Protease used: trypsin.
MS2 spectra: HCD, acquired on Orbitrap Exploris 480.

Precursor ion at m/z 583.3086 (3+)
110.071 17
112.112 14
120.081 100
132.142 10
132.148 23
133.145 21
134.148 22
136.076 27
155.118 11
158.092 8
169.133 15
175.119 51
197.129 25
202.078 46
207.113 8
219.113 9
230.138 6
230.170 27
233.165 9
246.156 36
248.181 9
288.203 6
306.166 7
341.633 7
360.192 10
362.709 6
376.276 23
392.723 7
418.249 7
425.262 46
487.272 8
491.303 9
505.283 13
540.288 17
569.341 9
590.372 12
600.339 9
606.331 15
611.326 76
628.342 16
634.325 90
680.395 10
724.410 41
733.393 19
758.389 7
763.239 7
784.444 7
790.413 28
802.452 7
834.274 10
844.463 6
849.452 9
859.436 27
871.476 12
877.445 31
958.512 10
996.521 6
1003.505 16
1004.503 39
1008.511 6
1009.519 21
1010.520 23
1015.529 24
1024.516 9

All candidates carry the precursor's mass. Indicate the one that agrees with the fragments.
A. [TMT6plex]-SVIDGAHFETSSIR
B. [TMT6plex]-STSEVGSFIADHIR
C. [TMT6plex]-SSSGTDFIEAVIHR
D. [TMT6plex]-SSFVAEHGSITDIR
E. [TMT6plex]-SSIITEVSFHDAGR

Answer: B

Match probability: 0.99
Annotation:
* 110.071 = imm. H
* 120.081 = imm. F
* 158.092 = y1-NH3
* 175.119 = y1
* 230.170 = cleaved tag
* 288.203 = y2
* 306.166 = y5++
* 362.709 = y6++
* 418.249 = b2
* 425.262 = y3
* 487.272 = b3-H2O
* 505.283 = b3
* 540.288 = y4
* 606.331 = a4
* 611.326 = y5
* 634.325 = b4
* 724.410 = y6
* 733.393 = b5
* 790.413 = b6
* 849.452 = a7
* 859.436 = b7-H2O
* 871.476 = y7
* 877.445 = b7
* 958.512 = y8
* 996.521 = a8
* 1015.529 = y9
* 1024.516 = b8